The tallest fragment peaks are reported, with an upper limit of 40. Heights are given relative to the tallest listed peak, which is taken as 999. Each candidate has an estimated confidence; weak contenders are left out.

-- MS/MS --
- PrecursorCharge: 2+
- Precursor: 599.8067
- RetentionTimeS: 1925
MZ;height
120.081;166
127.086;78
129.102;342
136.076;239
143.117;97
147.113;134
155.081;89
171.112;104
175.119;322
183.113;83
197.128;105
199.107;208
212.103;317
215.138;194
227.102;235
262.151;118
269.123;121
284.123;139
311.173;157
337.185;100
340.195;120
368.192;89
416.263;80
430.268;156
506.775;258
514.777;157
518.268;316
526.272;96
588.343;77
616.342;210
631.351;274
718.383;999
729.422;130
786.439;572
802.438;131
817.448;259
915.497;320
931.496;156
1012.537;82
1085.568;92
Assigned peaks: 175.12: y1 +R; 416.26: y3 +IQ; 616.34: y5 +AE; 729.42: y6 +L; 786.44: y7 +G; 915.50: y8 +E; 1012.54: y9 +P; 506.78: y9++; 284.12: b3 +ADP
Top candidate: ADPEGLAEIQR
Conf.: 99%
Chemical formula: C50H83N15O19
Theoretical neutral mass: 1197.5990 Da
Intensity explained: 27%
Bond coverage: 7 of 10
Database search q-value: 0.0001
Observed mass: 1197.599 Da
Order taken from the database: A1-D2, A7-E8, I9-Q10
Another precursor seems to contribute: IGPNVSISANAR (2+, m/z 599.83): 171.11: b2; 518.27: y5; 631.35: y6; 718.38: y7; 817.45: y8; 931.50: y9; 1085.57: y11

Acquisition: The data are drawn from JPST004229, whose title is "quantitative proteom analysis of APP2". In terms of species, the sample is from Arabidopsis thaliana. Protein cleavage by trypsin. Acquisition: HCD on Orbitrap Exploris 480.